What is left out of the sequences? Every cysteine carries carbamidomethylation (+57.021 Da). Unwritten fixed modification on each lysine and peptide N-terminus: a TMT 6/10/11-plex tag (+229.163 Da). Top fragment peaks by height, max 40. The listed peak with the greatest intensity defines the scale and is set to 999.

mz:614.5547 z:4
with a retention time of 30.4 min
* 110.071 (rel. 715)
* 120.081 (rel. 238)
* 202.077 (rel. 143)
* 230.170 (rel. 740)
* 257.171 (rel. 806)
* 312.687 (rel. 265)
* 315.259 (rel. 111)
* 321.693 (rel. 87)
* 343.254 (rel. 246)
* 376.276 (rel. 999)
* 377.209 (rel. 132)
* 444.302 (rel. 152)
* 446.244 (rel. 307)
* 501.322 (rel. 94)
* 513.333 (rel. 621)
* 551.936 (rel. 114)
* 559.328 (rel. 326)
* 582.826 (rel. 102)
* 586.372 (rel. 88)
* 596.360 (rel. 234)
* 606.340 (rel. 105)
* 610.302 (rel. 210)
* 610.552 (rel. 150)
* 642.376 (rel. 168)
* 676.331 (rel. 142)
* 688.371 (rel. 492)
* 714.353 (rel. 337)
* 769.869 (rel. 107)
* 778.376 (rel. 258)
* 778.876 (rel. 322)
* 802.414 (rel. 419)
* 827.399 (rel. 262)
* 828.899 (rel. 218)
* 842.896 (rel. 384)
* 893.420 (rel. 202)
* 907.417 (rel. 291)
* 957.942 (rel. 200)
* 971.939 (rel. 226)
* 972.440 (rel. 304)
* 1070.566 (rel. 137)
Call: SELENPESLTFGEEEHK with a sodium ion in place of a proton (+21.982 Da) (unlocalised) (prob. 0.90)
Measured neutral mass: 2454.190 Da
What each peak is: 376.276 -> y1, 257.171 -> y2^2, 230.170 -> tag ion, 110.071 -> imm(H), 513.333 -> y2, 688.371 -> b4, 802.414 -> b5, 559.328 -> b3, 778.876 -> y11^2, 446.244 -> b2, 312.687 -> y3-18^2, 827.399 -> y12^2, 120.081 -> imm(F), 610.302 -> precursor-17^4, 642.376 -> y3, 610.552 -> precursor-17^4 iso1, 377.209 -> y4-18^2, 551.936 -> y12^3, 769.869 -> y11-18^2, 321.693 -> y3^2

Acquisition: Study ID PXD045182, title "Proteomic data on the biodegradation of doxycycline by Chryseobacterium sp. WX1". Source species: Chryseobacterium sp. P567. Recorded for this sample: strain: WX1; material: cells; time: 24 h; medium: doxycycline degradation medium. Enzyme: trypsin. The measurements used Orbitrap Exploris 480 as the mass spectrometer and HCD for fragmentation.